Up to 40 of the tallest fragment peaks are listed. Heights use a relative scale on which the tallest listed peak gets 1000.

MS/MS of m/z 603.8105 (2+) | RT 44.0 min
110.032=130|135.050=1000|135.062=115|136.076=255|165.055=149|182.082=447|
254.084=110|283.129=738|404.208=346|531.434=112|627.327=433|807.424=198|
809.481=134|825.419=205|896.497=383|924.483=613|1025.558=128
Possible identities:
  DQRLNPTVTY	0.99
Modified residues: none; Molecular formula: C52H83N15O18; Mass error: +2.0 ppm; Share of listed intensity explained: 68%; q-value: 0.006; Protein: Intercellular adhesion molecule 1 (ICAM1, P05362); Protein's organism: Homo sapiens; Stretches of unproven order: D1-R3, L4-N5, P6-T7
Assigned peaks: y1+ (182.08) | y2+ (283.13) | y7+ (807.42) | b5+ (627.33) | b7+ (825.42) | b8+ (924.48) | b9+ (1025.56) | b7-H2O++ (404.21) | a8+ (896.50) | immonium Y (136.08)

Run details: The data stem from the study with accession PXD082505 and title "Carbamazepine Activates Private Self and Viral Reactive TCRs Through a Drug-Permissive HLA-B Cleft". The sample analysed here came from Homo sapiens. The sample: strain: 721.221 B-lymphoblastoid cell line (monoallelic HLA); material: cells; genotype: HLA-B*15:02; treatment: no drug; extract: HLA class I-bound peptides (W6/32 immunoprecipitation, acid elution). These are peptides measured without any protease digest. Spectra were acquired by HCD fragmentation; the instrument was Orbitrap Fusion.